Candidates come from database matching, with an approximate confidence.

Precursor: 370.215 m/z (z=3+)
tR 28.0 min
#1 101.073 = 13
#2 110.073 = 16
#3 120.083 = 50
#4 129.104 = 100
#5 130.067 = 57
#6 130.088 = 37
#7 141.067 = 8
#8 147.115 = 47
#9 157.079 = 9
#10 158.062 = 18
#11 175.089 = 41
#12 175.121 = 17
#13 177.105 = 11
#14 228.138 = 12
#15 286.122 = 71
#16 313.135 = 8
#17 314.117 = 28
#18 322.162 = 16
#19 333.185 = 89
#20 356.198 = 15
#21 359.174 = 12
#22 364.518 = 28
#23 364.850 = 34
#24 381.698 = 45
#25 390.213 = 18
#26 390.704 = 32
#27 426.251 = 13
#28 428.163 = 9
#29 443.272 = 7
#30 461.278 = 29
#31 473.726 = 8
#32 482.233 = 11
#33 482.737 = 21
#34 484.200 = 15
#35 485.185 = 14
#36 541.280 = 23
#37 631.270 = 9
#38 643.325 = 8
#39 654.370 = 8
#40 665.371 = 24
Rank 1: VQQVLDAAHK (almost certain, 99%)
Modifications: none
Formula: C48H81N15O15
Calculated monoisotopic mass: 1107.6037 Da
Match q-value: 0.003
Organism: Carnobacterium maltaromaticum
Neutral mass: 1107.623 Da
Peak labels:
#1 101.073 = 13 = imm(Q)
#2 110.073 = 16 = imm(H)
#3 120.083 = 50 = unknown
#4 129.104 = 100 = y1-H2O
#5 130.067 = 57 = unknown
#6 130.088 = 37 = y1-NH3
#7 141.067 = 8 = unknown
#8 147.115 = 47 = y1
#9 157.079 = 9 = unknown
#10 158.062 = 18 = unknown
#11 175.089 = 41 = unknown
#12 175.121 = 17 = unknown
#13 177.105 = 11 = unknown
#14 228.138 = 12 = b2
#15 286.122 = 71 = unknown
#16 313.135 = 8 = unknown
#17 314.117 = 28 = unknown
#18 322.162 = 16 = unknown
#19 333.185 = 89 = unknown
#20 356.198 = 15 = b3
#21 359.174 = 12 = unknown
#22 364.518 = 28 = unknown
#23 364.850 = 34 = unknown
#24 381.698 = 45 = unknown
#25 390.213 = 18 = unknown
#26 390.704 = 32 = unknown
#27 426.251 = 13 = y4
#28 428.163 = 9 = unknown
#29 443.272 = 7 = unknown
#30 461.278 = 29 = unknown
#31 473.726 = 8 = unknown
#32 482.233 = 11 = unknown
#33 482.737 = 21 = unknown
#34 484.200 = 15 = unknown
#35 485.185 = 14 = unknown
#36 541.280 = 23 = y5
#37 631.270 = 9 = unknown
#38 643.325 = 8 = unknown
#39 654.370 = 8 = y6
#40 665.371 = 24 = b6-H2O

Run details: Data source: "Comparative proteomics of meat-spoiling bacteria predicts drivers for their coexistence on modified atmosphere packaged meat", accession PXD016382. The sample: material: bacterial cells; medium: meat simulation medium; time: exponential growth phase. The digest was prepared with trypsin. Precursors were fragmented using HCD; instrument: Q Exactive HF-X.